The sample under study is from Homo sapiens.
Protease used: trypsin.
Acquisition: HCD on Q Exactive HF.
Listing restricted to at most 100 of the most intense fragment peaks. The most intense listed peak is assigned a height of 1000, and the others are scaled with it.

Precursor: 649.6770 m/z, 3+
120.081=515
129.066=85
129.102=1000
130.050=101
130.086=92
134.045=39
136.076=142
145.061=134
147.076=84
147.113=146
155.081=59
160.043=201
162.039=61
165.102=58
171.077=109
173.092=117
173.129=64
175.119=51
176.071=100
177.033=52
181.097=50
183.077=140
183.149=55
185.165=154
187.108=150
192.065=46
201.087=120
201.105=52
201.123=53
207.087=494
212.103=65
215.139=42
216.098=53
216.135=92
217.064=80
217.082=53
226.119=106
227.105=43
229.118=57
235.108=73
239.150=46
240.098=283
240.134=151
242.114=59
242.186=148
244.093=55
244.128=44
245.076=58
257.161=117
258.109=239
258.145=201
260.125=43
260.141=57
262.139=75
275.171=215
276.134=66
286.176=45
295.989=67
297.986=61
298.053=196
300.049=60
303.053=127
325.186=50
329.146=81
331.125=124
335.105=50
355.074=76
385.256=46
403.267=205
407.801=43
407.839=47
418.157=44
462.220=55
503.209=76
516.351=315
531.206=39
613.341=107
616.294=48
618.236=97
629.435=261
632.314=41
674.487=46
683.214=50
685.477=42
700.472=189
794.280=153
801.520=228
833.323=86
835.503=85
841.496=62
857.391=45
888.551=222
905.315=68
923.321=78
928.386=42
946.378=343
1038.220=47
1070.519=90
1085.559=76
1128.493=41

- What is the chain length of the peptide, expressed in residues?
  19 residues in total.

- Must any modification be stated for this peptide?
  Yes. What should be reported: acetylation on the N-terminus.

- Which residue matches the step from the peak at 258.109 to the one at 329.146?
  The step is 71.037; alanine (A) has residue mass 71.037 and matches it.

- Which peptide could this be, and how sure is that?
  (+42.01)-ASGADSKGDDLSTAILKQK - 99%

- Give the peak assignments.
  y1	147.113
y2	275.171
y3	403.267
y4	516.351
y5	629.435
y6	700.472
y7	801.520
y8	888.551
b2	201.087
b3	258.109
b4	329.146
b6	531.206
b10	946.378
y1-H2O	129.102
y1-NH3	130.086
y2-H2O	257.161
y2-NH3	258.145
y3-H2O	385.256
b2-H2O	183.077
b3-H2O	240.098
a2	173.092
a6	503.209
int SGA	216.098
int STA-H2O	242.114
int GAD	244.093
int STA	260.125
int TAI	286.176
int SGAD	331.125

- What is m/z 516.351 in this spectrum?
  The signal at m/z 516.351 corresponds to y4, namely the last 4 residues (LKQK), charge 1+.

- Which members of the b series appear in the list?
  b2, b3, b4, b6 and b10.